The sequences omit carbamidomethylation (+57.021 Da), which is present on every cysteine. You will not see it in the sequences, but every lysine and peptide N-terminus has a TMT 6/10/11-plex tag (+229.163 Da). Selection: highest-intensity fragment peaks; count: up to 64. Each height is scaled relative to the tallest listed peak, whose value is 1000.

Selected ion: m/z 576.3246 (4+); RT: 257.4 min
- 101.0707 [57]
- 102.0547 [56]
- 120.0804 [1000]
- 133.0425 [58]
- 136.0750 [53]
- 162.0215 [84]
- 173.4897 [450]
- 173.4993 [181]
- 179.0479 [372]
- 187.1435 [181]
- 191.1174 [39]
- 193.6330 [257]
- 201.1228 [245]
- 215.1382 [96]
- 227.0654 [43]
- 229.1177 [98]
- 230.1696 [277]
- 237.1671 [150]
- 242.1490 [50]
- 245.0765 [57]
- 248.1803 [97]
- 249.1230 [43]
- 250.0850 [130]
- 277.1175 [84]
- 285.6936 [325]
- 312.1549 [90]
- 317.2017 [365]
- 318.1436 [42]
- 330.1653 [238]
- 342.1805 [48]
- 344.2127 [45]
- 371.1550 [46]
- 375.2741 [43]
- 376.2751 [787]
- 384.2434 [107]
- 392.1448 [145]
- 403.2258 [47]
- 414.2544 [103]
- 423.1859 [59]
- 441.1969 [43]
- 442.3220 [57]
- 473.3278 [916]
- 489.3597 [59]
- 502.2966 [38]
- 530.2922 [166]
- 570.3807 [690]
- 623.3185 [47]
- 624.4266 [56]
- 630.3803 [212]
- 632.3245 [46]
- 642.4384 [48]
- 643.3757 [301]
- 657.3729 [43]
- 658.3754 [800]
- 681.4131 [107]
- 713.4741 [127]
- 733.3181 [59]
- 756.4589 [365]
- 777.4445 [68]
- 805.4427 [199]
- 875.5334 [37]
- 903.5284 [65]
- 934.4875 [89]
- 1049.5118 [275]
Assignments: 376.2751 [y1+ +K] | 473.3278 [y2+ +P] | 237.1671 [y2++] | 570.3807 [y3+ +P] | 285.6936 [y3++] | 317.2017 [b1+ +S] | 414.2544 [b2+ +P] | 658.3754 [b4+ +PF] | 805.4427 [b5+ +F] | 934.4875 [b6+ +E] | 1049.5118 [b7+ +D] | 681.4131 [y4-NH3+] | 630.3803 [a4+] | 777.4445 [a5+] | 187.1435 [LT-CO internal] | 201.1228 [DL-CO internal] | 215.1382 [LT internal] | 227.0654 [ED-H2O internal] | 229.1177 [DL internal] | 242.1490 [LQ internal] | 245.0765 [ED internal] | 249.1230 [FE-CO internal] | 277.1175 [FE internal] | 312.1549 [DLT-H2O internal] | 330.1653 [DLT internal] | 342.1805 [PPF internal] | 392.1448 [FED internal] | 733.3181 [PPFFED internal] | 101.0707 [Q immonium] | 102.0547 [E immonium] | 120.0804 [F immonium] | 230.1696 [cleaved tag]
Match: SPPFFEDLTLDLQPPK, firm, 99%
Modified residues: only the fixed ones
Molecular formula: C103[13C]8H170N20[15N]2O30
Calculated monoisotopic mass: 2301.2662 Da
Error: +1.3 ppm
Intensity explained: 69%
Bond coverage: 9 of 15
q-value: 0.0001
From protein: Cytoplasmic aconitate hydratase (ACO1, A0A0B8RTY4)
Species: Sus scrofa
Residues whose order the peaks leave open: P3-F4, L8-Q13

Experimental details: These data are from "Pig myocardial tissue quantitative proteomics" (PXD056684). This sample is of Sus scrofa domesticus origin. Myocardial proteins were digested with trypsin on 30K filters and labelled with TMT10plex. Peptides were separated on a 50 cm C18 nano-column with a 300 min gradient and analysed on an Orbitrap Fusion by DDA with HCD fragmentation. The sample: strain: Large White; material: myocardial tissue. The enzyme used for digestion was trypsin. Tandem mass spectra were obtained on Orbitrap Fusion by means of HCD fragmentation.